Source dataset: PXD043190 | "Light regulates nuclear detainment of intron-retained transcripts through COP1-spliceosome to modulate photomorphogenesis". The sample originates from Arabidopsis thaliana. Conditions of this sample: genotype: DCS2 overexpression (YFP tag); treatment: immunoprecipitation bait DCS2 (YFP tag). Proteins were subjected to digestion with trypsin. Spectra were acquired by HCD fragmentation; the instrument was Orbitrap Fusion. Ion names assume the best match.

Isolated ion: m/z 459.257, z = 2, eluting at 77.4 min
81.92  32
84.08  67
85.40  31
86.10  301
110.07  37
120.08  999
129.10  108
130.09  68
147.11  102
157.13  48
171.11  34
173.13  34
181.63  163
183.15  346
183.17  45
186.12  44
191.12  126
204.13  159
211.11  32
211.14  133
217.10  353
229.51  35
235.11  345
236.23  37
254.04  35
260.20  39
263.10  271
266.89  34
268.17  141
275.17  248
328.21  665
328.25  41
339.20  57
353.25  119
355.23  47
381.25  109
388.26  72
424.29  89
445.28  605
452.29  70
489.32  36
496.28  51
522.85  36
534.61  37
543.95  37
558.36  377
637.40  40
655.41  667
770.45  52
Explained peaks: 147.11: y1, 204.13: y2, 275.17: y3, 388.26: y4, 445.28: y5, 558.36: y6, 655.41: y7, 328.21: y7 2+, 770.45: y8, 263.10: b2, 129.10: y1-H2O, 130.09: y1-NH3, 186.12: y2-H2O, 235.11: a2, 171.11: internal LG, 183.15: internal PL-CO, 211.14: internal PL, 268.17: internal PLG, 355.23: internal LGLA, 381.25: internal PLGL, 452.29: internal PLGLA, 84.08: Imm-K-NH3, 86.10: Imm-L/I, 120.08: Imm-F
Best match: FDPLGLAGK (confident)
Modifications: none
Elemental formula: C43H68N10O12
Intensity explained: 79%
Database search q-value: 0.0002
Specificity: one end was not made by the enzyme